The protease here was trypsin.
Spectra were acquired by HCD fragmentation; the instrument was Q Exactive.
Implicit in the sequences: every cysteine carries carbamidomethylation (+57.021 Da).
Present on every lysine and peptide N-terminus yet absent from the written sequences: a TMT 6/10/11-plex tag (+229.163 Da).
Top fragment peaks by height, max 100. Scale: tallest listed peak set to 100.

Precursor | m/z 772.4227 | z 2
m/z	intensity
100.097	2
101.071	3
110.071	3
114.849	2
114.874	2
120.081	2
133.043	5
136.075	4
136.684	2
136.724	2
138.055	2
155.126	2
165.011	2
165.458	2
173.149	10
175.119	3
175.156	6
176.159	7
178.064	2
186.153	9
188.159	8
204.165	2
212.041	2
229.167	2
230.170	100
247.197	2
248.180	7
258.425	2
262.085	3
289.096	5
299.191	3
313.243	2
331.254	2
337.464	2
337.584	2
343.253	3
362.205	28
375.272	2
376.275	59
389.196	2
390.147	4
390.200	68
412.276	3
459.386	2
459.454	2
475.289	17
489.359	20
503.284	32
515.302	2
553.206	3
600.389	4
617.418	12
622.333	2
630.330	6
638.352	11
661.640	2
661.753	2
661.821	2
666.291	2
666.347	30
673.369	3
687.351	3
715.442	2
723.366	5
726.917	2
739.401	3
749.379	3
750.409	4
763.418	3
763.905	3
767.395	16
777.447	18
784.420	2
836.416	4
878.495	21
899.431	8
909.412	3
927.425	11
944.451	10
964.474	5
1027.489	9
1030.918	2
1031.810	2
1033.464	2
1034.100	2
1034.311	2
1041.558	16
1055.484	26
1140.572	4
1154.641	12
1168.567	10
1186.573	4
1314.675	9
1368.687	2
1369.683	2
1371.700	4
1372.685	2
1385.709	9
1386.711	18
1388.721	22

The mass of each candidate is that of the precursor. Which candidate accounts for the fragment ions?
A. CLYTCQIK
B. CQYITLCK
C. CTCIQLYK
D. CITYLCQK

A (CLYTCQIK). Count the b and y ions that match: 14 for A, 4 for B, 4 for C and 8 for D.

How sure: 0.99
Annotation: 101.071 [immonium Q] | 133.043 [immonium C(cam)] | 136.075 [immonium Y] | 230.170 [whole tag] | 262.085 [TC internal] | 289.096 [CQ internal] | 362.205 [a1] | 376.275 [y1] | 390.200 [b1] | 475.289 [a2] | 489.359 [y2] | 503.284 [b2] | 553.206 [YTCQ internal] | 600.389 [y3-NH3] | 617.418 [y3] | 638.352 [a3] | 666.347 [b3] | 739.401 [a4] | 749.379 [b4-H2O] | 763.418 [precursor-H2O++] | 763.905 [precursor-NH3++] | 767.395 [b4] | 777.447 [y4] | 878.495 [y5] | 899.431 [a5] | 909.412 [b5-H2O] | 927.425 [b5] | 1027.489 [a6] | 1041.558 [y6] | 1055.484 [b6] | 1140.572 [a7] | 1154.641 [y7] | 1168.567 [b7]